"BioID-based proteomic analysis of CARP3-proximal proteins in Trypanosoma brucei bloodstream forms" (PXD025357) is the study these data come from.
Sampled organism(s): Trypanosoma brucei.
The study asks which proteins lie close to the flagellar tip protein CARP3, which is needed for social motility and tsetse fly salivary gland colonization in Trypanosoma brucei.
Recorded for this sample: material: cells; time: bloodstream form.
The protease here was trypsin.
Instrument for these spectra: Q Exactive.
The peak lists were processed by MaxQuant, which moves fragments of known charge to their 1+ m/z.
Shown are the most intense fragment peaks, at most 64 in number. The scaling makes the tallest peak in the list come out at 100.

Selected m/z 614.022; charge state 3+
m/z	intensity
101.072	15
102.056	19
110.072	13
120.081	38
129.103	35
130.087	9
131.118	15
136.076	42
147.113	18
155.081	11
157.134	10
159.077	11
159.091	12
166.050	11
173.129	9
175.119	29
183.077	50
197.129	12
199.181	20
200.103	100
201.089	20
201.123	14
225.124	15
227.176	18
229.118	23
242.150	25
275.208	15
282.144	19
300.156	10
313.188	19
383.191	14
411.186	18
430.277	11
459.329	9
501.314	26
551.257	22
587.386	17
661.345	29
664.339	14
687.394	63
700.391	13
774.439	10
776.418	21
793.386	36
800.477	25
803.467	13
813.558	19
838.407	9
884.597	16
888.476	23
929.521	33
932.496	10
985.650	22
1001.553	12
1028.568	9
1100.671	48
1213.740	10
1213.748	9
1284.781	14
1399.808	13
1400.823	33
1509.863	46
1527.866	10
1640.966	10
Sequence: AQLQN(deam)AIDTALIQAIKK (prob. 85%); AQLQ(deam)NAIDTALIQAIKK (prob. 15%)
These differ only in where the modification sits.
Molecular formula: C81H142N22O26 | Theoretical neutral mass: 1839.0466 Da | Backbone bonds with an ion: 13 of 16 | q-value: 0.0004 | Source protein: 60S ribosomal protein L6, putative (Tb10.26.0560, Q389K1) | Location: 148-164 | Protein's organism: Trypanosoma brucei | Observed mass: 1839.044 Da
Peak labels for the leading candidate: imm Q at 101.072 | y1-H2O at 129.103 | y1-NH3 at 130.087 | y1 at 147.113 | b2-NH3 at 183.077 | b2 at 200.103 | y2 at 275.208 | N(deam)AI internal at 300.156 | b3 at 313.188 | y4 at 459.329 | y5 at 587.386 | y7 at 813.558 | b8-NH3 at 838.407 | y8 at 884.597 | y9 at 985.650 | y10 at 1100.671 | y11 at 1213.748 | y12 at 1284.781 | y13 at 1399.808 | y14-H2O at 1509.863 | y14 at 1527.866 | y15 at 1640.966